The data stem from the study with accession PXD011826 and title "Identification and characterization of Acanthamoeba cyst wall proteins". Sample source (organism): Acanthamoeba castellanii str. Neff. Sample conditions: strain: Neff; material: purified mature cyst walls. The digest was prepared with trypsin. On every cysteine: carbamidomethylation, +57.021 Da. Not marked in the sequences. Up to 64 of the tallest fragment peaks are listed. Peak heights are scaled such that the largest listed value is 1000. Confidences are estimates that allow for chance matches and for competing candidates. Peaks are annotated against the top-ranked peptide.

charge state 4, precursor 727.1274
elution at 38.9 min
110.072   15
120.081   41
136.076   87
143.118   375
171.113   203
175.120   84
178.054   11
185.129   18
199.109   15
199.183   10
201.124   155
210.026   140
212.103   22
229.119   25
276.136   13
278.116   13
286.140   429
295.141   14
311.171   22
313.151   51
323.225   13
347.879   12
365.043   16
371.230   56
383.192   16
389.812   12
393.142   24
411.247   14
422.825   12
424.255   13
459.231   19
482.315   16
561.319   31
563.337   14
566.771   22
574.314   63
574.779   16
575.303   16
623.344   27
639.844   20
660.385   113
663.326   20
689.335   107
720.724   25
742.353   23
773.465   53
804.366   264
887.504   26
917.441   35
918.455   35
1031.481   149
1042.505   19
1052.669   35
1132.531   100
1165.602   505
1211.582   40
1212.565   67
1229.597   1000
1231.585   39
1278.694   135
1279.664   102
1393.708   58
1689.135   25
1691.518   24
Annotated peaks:
  175.12 y1
  411.25 y3
  574.31 y4
  689.34 y5
  804.37 y6
  917.44 y7
  459.23 y7++
  1031.48 y8
  1132.53 y9
  566.77 y9++
  1229.60 y10
  1042.51 y17++
  171.11 b2
  286.14 b3
  1211.58 y10-H2O
  1212.57 y10-NH3
  663.33 y11-NH3++
  143.12 a2
  199.11 int(PT)
  201.12 int(LD-CO)
  212.10 int(PN)
  229.12 int(LD)
  278.12 int(NY)
  295.14 int(PTN-H2O)
  311.17 int(PNV)
  313.15 int(PTN)
  393.14 int(NYD)
  424.26 int(IPNV)
  561.32 int(PNVLH)
  660.39 int(PNVLHV)
  110.07 immonium H
  136.08 immonium Y
Candidate sequences:
* GLDIPNVLHVINYDLPTNIDDYVHR - almost certain, 99%
PTMs: none
Chemical formula: C131H201N35O40
Intensity explained: 70%
Species: Acanthamoeba castellanii
Measured neutral mass: 2904.480 Da
Order not fixed by the main ion series: G1-L2, I4-L8, H9-L15, V23-H24